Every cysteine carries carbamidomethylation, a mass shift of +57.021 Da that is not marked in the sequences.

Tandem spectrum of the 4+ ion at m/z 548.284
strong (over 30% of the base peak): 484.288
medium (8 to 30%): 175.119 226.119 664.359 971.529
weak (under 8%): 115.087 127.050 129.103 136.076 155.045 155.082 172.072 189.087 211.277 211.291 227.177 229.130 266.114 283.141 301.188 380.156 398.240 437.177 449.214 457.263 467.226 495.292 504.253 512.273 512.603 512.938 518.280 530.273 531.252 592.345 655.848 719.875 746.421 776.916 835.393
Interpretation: GNPQGPSPQGGNKPQGPPPPPGK
Confidence: 90%
Modifications: none
Monoisotopic mass: 2189.0978 Da
Taxon: Homo sapiens
Observed mass: 2189.107 Da
Peak annotations: y3 301.188, y4 398.240, y5 495.292, y6 592.345, y8 746.421, y10 971.529, y14^2 664.359, y16^2 776.916, y16^3 518.280, b2 172.072, y1-H2O 129.103, y14-NH3^2 655.848, y15-NH3^2 719.875, b2-NH3 155.045, b4-NH3 380.156, b5-NH3 437.177, int(PQG) 283.141, int(PQGPS) 467.226

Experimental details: The biological material was derived from Homo sapiens. Sample details: material: stimulated saliva; extract: LysC and trypsin digest; method: nano-LC C18 reversed phase, Q Exactive HF, top12 DDA HCD. Fragmentation method: HCD.